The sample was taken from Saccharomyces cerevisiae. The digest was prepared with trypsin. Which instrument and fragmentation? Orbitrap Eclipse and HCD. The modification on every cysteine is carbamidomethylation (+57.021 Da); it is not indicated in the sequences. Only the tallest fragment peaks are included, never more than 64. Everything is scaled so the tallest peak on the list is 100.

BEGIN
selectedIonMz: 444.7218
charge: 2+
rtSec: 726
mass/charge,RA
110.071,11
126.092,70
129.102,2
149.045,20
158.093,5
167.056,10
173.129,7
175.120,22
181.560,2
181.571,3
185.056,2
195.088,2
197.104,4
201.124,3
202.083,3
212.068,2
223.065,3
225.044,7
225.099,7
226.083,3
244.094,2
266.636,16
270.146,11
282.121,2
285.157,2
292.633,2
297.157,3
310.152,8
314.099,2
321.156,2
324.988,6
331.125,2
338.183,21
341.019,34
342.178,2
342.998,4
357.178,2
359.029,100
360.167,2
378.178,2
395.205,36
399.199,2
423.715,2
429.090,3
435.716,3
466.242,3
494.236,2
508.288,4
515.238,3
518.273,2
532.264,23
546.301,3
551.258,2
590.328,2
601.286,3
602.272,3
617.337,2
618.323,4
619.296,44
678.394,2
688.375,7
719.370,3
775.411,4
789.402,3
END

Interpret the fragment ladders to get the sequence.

The precursor is at m/z 444.7218, its charge is 2+, and its neutral mass is 887.429 Da.

Reading from the C-terminal end, the y series starts at water plus a proton (19.018):
y1 175.120: +156.102 = R
y2 338.183: +163.063 = Y
y3 395.205: +57.022 = G
y4 532.264: +137.059 = H
y5 619.296: +87.032 = S
y? 789.402: +170.106 = a gap that could be A + V, or G + L/I
Subtracting the last y ion from MH+: 99.03 = G with the terminal +42.01

The b-ion series, read from the N-terminus, with a start of 1.007 (one proton):
b? 270.146: +269.139 = an open gap
b? 357.178: +87.032 = S
b? 494.236: +137.058 = H
b? 551.258: +57.022 = G
The last b ion falls 319.17 short of MH+ minus water, which corresponds to a gap that could be R + Y

Partial sequence: (ac)-G(170.106 Da)SHGYR.

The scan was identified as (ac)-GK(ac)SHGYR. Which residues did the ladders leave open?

K(ac) weighs 170.106, for the gap of 170.106.
The peptide's calculated mass is 887.425 Da.

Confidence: confident
Assigned peaks: 175.120 = y1 +R; 338.183 = y2 +Y; 395.205 = y3 +G; 532.264 = y4 +H; 266.636 = y4 2+; 619.296 = y5 +S; 310.152 = y5 2+; 789.402 = y6 +K(ac); 270.146 = b2 +(ac)-GK(ac); 357.178 = b3 +S; 494.236 = b4 +H; 551.258 = b5 +G; 158.093 = y1-NH3; 321.156 = y2-NH3; 378.178 = y3-NH3; 515.238 = y4-NH3; 601.286 = y5-H2O; 602.272 = y5-NH3; 466.242 = a4; 435.716 = prec-H2O 2+; 282.121 = internal SHG; 110.071 = Imm-H; 126.092 = Imm-K(ac)-NH3